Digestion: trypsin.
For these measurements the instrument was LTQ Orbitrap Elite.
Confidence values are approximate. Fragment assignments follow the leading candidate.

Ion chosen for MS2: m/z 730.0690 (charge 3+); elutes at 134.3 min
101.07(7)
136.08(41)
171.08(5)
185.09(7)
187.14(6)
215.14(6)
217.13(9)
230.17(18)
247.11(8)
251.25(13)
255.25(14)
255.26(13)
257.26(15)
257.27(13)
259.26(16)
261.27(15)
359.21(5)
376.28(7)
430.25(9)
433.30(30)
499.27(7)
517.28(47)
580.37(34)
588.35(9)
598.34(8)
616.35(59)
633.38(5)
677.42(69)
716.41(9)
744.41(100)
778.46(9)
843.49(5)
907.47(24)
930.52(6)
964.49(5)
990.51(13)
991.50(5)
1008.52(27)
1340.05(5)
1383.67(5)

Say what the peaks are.
y1 at 376.28, y2 at 433.30, y3 at 580.37, y4 at 677.42, y5 at 778.46, b1 at 359.21, b2 at 430.25, b3 at 517.28, b4 at 616.35, b5 at 744.41, b6 at 907.47, b7 at 1008.52, b3-H2O at 499.27, b4-H2O at 598.34, b7-H2O at 990.51, a4 at 588.35, a5 at 716.41, int(TL-CO) at 187.14, int(TL) at 215.14, imm. Q at 101.07, imm. Y at 136.08, cleaved tag at 230.17

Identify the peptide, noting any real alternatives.
[TMT6plex]-EASVQYTLTSTTPFGK[TMT6plex]
Posterior probability: 0.99

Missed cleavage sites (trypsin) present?
No missed sites.

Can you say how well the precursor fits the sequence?
The expected m/z is 730.0682, making the error +1.0 ppm.

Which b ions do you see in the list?
b1, b2, b3, b4, b5, b6 and b7.